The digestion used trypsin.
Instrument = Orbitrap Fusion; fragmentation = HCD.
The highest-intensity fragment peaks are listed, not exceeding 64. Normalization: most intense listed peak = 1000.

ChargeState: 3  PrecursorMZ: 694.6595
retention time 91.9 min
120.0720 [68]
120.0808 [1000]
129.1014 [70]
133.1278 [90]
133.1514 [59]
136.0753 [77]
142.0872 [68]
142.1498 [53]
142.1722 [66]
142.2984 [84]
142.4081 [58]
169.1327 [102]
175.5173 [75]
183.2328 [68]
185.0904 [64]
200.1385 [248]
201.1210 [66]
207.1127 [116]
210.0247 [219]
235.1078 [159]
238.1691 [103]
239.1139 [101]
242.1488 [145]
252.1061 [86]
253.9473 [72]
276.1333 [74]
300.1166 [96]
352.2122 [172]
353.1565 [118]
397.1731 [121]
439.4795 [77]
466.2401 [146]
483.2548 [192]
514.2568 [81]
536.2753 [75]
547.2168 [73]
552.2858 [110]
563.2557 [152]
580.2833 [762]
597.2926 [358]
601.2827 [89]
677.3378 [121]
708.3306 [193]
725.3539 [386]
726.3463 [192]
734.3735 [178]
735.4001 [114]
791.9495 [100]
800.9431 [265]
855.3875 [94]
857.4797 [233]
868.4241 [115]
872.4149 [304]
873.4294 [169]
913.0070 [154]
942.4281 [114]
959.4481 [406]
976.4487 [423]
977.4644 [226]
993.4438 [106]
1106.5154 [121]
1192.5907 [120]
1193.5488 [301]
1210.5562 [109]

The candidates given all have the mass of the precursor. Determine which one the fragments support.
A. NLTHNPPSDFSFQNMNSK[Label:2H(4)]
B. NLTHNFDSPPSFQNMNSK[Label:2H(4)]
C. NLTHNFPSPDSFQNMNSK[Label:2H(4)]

A, which is NLTHNPPSDFSFQNMNSK[Label:2H(4)]. Counting the matched b and y ions gives 13 for A, 10 for B and 10 for C.

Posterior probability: 0.99
Explained peaks: {"238.1691": "y2", "352.2122": "y3", "483.2548": "y4", "597.2926": "y5", "725.3539": "y6", "872.4149": "y7", "959.4481": "y8", "1106.5154": "y9", "466.2401": "b4", "580.2833": "b5", "677.3378": "b6", "976.4487": "b9", "1210.5562": "b11", "133.1278": "y1-H2O", "708.3306": "y6-NH3", "855.3875": "y7-NH3", "942.4281": "y8-NH3", "563.2557": "b5-NH3", "200.1385": "a2", "552.2858": "a5", "185.0904": "int PS", "207.1127": "int FS-CO", "235.1078": "int FS", "239.1139": "int TH", "276.1333": "int FQ", "300.1166": "int PSD", "353.1565": "int THN", "397.1731": "int PPSD", "120.0808": "F immonium"}